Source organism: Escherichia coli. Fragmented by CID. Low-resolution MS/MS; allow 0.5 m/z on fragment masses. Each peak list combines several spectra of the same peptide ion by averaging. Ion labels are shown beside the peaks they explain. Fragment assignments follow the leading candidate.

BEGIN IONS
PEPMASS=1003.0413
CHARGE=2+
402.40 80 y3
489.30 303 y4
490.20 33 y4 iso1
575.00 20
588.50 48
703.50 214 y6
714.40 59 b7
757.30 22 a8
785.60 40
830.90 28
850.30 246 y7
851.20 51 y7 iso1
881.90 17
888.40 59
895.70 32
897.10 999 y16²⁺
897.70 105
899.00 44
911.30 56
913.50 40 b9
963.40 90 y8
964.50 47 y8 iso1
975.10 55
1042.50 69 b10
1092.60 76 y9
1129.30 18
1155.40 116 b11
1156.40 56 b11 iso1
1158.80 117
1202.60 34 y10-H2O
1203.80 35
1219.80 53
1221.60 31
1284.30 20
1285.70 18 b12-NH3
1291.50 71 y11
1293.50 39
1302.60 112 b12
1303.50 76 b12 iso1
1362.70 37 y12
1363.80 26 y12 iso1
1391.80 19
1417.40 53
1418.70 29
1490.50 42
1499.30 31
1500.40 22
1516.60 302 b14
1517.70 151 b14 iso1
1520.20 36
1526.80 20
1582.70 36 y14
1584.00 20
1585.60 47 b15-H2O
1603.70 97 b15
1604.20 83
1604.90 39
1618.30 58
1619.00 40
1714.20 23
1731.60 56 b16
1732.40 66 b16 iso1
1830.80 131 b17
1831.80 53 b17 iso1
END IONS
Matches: {"IVPIGYAAQELFDVSQVR": "very high"}
Modified residues: none
Monoisotopic mass: 2004.0680 Da
Explained intensity: 74%
Species: Escherichia coli
Stretches of unproven order: I1-V2, P3-I4, G5-Y6, A8-Q9, D13-V14